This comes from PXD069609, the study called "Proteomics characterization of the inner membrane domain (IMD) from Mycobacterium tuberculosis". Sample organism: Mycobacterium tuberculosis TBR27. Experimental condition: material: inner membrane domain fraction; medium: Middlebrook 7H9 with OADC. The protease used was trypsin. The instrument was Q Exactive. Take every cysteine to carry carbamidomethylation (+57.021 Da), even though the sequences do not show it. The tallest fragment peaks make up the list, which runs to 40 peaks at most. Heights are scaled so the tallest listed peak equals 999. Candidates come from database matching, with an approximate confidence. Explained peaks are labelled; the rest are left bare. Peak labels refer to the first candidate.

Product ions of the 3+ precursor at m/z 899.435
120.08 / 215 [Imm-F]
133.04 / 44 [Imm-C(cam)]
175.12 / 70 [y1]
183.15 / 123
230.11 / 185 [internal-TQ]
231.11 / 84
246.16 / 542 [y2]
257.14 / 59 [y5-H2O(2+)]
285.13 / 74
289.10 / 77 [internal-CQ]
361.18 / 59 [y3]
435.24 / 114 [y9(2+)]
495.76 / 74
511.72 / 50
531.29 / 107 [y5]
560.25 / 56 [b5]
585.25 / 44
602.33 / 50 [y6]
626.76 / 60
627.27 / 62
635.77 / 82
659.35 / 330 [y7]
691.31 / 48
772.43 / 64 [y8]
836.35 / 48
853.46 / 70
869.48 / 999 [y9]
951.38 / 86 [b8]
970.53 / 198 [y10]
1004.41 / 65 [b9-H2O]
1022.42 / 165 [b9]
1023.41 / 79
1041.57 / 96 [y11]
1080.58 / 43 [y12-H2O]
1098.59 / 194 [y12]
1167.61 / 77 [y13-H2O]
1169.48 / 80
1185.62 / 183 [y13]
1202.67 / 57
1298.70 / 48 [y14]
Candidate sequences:
1) TGLCQFEDAFTQLSGATPIGAGIDAR: 0.99
PTMs: only the fixed ones
Elemental formula: C116H182N32O40S
Calculated mass: 2695.2912 Da
Intensity explained: 80%
From protein: Neutral ceramidase (Rv0669c, O06769)
Location: 279-304
Observed mass: 2695.283 Da
Order not fixed by the main ion series: T1-Q5, F6-D8, F10-Q12, G22-I23